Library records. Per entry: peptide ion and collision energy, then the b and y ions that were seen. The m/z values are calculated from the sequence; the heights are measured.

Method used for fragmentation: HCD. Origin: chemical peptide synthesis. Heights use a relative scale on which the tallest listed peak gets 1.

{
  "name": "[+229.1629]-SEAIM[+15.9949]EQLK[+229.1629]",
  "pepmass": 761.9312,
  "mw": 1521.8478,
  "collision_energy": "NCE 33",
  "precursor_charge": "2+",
  "peaks": [[317.202, 0.42, "b1"], [376.276, 1.00, "y1"], [446.245, 0.75, "b2"], [447.252, 0.08, "y5^2"], [489.360, 0.42, "y2"], [517.282, 0.92, "b3"], [617.418, 0.42, "y3"], [630.366, 0.75, "b4"], [746.461, 0.33, "y4"], [777.401, 0.08, "b5"], [893.496, 0.08, "y5"], [906.444, 0.08, "b6"], [1034.503, 0.08, "b7"]]
}

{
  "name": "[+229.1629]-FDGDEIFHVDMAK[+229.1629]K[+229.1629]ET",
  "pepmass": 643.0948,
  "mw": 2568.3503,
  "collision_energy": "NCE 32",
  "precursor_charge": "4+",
  "peaks": [[506.290, 0.54, "y9^3"], [555.313, 0.23, "y10^3"], [583.354, 0.31, "y6^2"], [595.788, 0.38, "b8^2"], [636.022, 0.15, "y12^3"], [640.868, 1.00, "y7^2"], [645.322, 0.15, "b9^2"], [664.314, 0.23, "b4"], [690.402, 0.92, "y8^2"], [702.835, 0.08, "b10^2"], [758.932, 0.46, "y9^2"], [793.357, 0.38, "b5"], [832.466, 0.15, "y10^2"], [906.441, 0.31, "b6"], [1053.509, 0.23, "b7"]]
}

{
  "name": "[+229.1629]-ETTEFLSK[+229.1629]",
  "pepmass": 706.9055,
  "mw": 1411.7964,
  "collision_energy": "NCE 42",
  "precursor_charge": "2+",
  "peaks": [[359.213, 0.72, "b1"], [376.276, 0.40, "y1"], [460.260, 0.27, "b2"], [463.308, 0.67, "y2"], [561.308, 0.35, "b3"], [576.392, 0.46, "y3"], [690.351, 1.00, "b4"], [723.460, 0.38, "y4"], [837.419, 0.63, "b5"], [852.503, 0.14, "y5"], [950.503, 0.27, "b6"], [953.551, 0.18, "y6"], [1054.598, 0.18, "y7"]]
}

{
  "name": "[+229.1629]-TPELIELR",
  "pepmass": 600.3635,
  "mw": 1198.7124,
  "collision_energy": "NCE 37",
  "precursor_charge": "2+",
  "peaks": [[175.119, 0.92, "y1"], [288.203, 0.88, "y2"], [331.218, 0.54, "b1"], [417.246, 0.06, "y3"], [530.330, 0.05, "y4"], [557.313, 0.42, "b3"], [643.414, 0.25, "y5"], [670.397, 0.66, "b4"], [772.456, 0.06, "y6"], [783.481, 0.37, "b5"], [869.509, 1.00, "y7"], [912.524, 0.51, "b6"], [1025.608, 0.17, "b7"]]
}

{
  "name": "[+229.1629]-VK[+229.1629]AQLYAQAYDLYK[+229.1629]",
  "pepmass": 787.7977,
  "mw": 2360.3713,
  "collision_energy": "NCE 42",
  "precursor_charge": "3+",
  "peaks": [[329.239, 0.12, "b1"], [343.752, 0.07, "b2^2"], [376.276, 0.45, "y1"], [379.270, 0.18, "b3^2"], [384.229, 0.01, "y4^2"], [443.300, 1.00, "b4^2"], [499.842, 0.53, "b5^2"], [539.339, 0.29, "y2"], [581.373, 0.36, "b6^2"], [616.892, 0.17, "b7^2"], [652.423, 0.19, "y3"], [680.921, 0.10, "b8^2"], [686.497, 0.08, "b2"], [716.440, 0.02, "b9^2"], [757.534, 0.05, "b3"], [767.450, 0.11, "y4"], [885.592, 0.11, "b4"], [930.513, 0.06, "y5"], [998.676, 0.06, "b5"], [1001.551, 0.04, "y6"], [1161.740, 0.03, "b6"], [1200.646, 0.01, "y8"], [1232.777, 0.02, "b7"]]
}

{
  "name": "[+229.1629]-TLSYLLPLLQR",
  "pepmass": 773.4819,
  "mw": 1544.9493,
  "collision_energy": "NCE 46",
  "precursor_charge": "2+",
  "peaks": [[175.119, 0.65, "y1"], [303.178, 0.14, "y2"], [331.218, 0.65, "b1"], [416.262, 0.07, "y3"], [444.302, 0.33, "b2"], [529.346, 0.03, "y4"], [531.334, 0.80, "b3"], [626.398, 0.32, "y5"], [694.397, 1.00, "b4"], [739.482, 0.13, "y6"], [807.481, 0.87, "b5"], [852.567, 0.06, "y7"], [920.565, 0.34, "b6"], [1015.630, 0.06, "y8"], [1102.662, 0.11, "y9"], [1215.746, 0.07, "y10"]]
}

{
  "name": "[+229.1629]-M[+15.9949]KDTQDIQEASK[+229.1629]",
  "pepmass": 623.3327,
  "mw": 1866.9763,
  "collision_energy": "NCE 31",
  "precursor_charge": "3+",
  "peaks": [[361.191, 0.09, "b4^2"], [376.276, 0.32, "y1"], [396.227, 0.05, "y5^2"], [425.221, 0.14, "b5^2"], [463.308, 0.82, "y2"], [482.734, 0.77, "b6^2"], [505.301, 0.09, "b2"], [534.345, 0.95, "y3"], [539.276, 0.23, "b7^2"], [603.305, 0.14, "b8^2"], [620.328, 0.14, "b3"], [663.387, 1.00, "y4"], [667.827, 0.14, "b9^2"], [721.375, 0.14, "b4"], [791.446, 0.73, "y5"], [849.434, 0.18, "b5"], [904.530, 0.05, "y6"], [964.461, 0.36, "b6"], [1019.557, 0.09, "y7"], [1077.545, 0.23, "b7"]]
}